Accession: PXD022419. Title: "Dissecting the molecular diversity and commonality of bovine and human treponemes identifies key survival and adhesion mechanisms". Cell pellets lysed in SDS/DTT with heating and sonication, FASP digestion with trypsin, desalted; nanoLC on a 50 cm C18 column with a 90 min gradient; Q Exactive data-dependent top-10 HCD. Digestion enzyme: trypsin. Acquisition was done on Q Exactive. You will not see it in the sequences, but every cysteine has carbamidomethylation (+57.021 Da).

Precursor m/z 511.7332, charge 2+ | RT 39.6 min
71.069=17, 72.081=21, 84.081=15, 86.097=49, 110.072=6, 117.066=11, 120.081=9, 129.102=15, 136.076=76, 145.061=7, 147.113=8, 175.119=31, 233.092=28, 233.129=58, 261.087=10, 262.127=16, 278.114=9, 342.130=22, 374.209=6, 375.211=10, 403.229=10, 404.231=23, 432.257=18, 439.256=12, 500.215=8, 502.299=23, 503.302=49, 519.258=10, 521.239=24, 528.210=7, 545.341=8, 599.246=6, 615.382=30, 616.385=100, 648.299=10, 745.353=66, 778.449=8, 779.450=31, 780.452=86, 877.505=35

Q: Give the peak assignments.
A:
- y1, 147.113
- y3, 404.231
- y4, 519.258
- y5, 648.299
- y6, 745.353
- b2, 278.114
- y1-H2O, 129.102
- b2-NH3, 261.087
- internal-PED, 342.130
- internal-PEDW, 528.210
- internal-PEDWA, 599.246
- imm K-NH3, 84.081
- imm Y, 136.076

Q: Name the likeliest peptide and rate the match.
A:
* YNPEDWAK: confident, 99%
Apparently also in the isolation window: GSPYLVVER/2 at m/z 510.28, with b2 145.061, y1 175.119, y3 403.229, y4 502.299, y5 615.382, y6 778.449